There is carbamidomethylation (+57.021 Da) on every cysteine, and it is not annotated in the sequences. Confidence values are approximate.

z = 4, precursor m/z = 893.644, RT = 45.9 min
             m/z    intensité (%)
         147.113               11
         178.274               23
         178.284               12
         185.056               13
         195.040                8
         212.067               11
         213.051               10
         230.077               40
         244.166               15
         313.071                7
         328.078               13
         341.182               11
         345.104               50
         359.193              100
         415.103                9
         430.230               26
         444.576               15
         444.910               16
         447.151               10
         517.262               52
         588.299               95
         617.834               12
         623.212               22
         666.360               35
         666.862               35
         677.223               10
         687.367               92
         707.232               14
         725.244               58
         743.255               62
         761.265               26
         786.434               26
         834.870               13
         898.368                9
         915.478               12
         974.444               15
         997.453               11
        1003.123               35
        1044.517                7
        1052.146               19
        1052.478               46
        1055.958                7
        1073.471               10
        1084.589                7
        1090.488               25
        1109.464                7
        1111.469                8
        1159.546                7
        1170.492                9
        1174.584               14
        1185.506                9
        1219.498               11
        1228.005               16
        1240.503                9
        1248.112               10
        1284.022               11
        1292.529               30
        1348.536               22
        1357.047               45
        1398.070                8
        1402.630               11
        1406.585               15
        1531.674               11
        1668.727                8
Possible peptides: {"DNDFSYRPNM(ox)ICNFLHENEDEEVVASAPDK": "fairly high, 90%"}
PTMs: oxidation on M10 | Monoisotopic mass: 3570.5304 Da | Share of listed intensity explained: 48% | Cleavages seen: 17 of 29 | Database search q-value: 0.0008 | From protein: General transcription factor 3C polypeptide 6 (GTF3C6, Q969F1) | Protein's organism: Homo sapiens | Neutral mass: 3570.547 Da | Residues whose order the peaks leave open: D1-N2, F4-R7, P8-N9, M10-L15, N18-E19, P28-D29
Marked peaks: 359.193 y3; 588.299 y6; 687.367 y7; 725.244 b6-NH3; 517.262 y5; 345.104 b3; 230.077 b2; 430.230 y4; 786.434 y8; 328.078 b3-NH3; 834.870 y15^2; 915.478 y9; 212.067 b2-H2O; 1531.674 y14; 341.182 y3-H2O; 1402.630 y13; 147.113 y1; 213.051 b2-NH3; 898.368 b7; 1668.727 y15; 1109.464 b9; 1159.546 y11; 1044.517 y10

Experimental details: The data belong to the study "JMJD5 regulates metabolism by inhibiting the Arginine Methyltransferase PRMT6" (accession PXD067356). Species listed for the study: Homo sapiens and Mus musculus. Conditions of this sample: genotype: JMJD5 catalytically dead mutant. Digestion was done with trypsin. Acquired on Orbitrap Fusion Lumos with HCD.